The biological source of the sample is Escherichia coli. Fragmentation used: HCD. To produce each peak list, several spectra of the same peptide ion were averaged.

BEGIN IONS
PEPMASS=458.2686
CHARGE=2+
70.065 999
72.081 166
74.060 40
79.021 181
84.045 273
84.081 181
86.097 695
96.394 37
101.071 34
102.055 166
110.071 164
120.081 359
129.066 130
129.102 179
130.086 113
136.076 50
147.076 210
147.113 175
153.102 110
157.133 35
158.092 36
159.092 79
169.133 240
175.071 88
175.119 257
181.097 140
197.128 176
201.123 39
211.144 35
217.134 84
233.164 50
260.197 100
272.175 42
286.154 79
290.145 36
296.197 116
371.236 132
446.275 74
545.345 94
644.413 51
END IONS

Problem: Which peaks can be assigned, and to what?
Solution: [(147.113, "y1 +K"), (260.197, "y2 +L"), (446.275, "y3 +W"), (545.345, "y4 +V"), (644.413, "y5 +V"), (371.236, "y6^2 +P"), (175.071, "b2 +SS"), (129.102, "y1-18"), (130.086, "y1-17"), (147.076, "a2"), (169.133, "PV-28 internal"), (197.128, "PV internal"), (286.154, "VW internal"), (296.197, "PVV internal"), (70.065, "imm P"), (72.081, "imm V"), (84.081, "imm K-17"), (86.097, "imm L/I"), (159.092, "imm W")]

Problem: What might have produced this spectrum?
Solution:
1. SSPVVWLK [very high]